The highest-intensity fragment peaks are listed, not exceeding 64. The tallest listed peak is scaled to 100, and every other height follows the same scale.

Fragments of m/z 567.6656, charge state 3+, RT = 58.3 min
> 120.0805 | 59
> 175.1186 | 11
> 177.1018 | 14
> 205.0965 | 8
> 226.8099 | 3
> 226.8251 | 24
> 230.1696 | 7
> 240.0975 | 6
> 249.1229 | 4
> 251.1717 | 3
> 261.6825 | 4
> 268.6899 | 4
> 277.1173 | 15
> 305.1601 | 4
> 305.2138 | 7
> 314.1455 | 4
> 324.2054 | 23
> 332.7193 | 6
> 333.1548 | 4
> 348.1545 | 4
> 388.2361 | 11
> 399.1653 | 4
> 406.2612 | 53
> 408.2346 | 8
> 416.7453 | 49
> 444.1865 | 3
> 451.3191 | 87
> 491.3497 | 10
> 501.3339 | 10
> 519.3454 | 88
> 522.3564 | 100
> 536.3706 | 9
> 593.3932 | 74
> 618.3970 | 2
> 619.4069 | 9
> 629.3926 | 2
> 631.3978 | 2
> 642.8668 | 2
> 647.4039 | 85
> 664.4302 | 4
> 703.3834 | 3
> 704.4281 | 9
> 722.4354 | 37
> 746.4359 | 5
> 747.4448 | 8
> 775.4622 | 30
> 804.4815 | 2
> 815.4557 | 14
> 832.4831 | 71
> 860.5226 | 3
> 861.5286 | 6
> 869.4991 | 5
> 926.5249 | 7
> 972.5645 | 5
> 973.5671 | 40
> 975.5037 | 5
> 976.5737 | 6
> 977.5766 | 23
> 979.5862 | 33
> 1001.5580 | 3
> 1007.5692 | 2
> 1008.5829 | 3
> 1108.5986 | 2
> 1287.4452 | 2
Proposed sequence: [+304.2071]-TIQQGFEAAK[+304.2071] - 0.99
Modified residues: a TMTpro tag on the N-terminus and a TMTpro tag on K10
Chemical formula: C64[13C]14H127N15[15N]4O22
Theoretical neutral mass: 1699.9754 Da
Precursor mass error: -0.3 ppm
Explained intensity: 71%
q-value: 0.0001
Annotation:
- 120.0805: imm. F
- 177.1018: int GF-CO
- 205.0965: int GF
- 249.1229: int FE-CO
- 261.6825: y2++
- 277.1173: int FE
- 305.2138: cleaved tag
- 314.1455: int QQG
- 333.1548: int QGF
- 348.1545: int FEA
- 406.2612: b1
- 451.3191: y1
- 491.3497: a2
- 501.3339: b2-H2O
- 519.3454: b2
- 522.3564: y2
- 593.3932: y3
- 619.4069: a3
- 629.3926: b3-H2O
- 647.4039: b3
- 704.4281: y4-H2O
- 722.4354: y4
- 775.4622: b4
- 815.4557: b5-NH3
- 832.4831: b5
- 869.4991: y5
- 926.5249: y6
- 1108.5986: b7

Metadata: Digestion: trypsin. Data were collected on Orbitrap Fusion Lumos.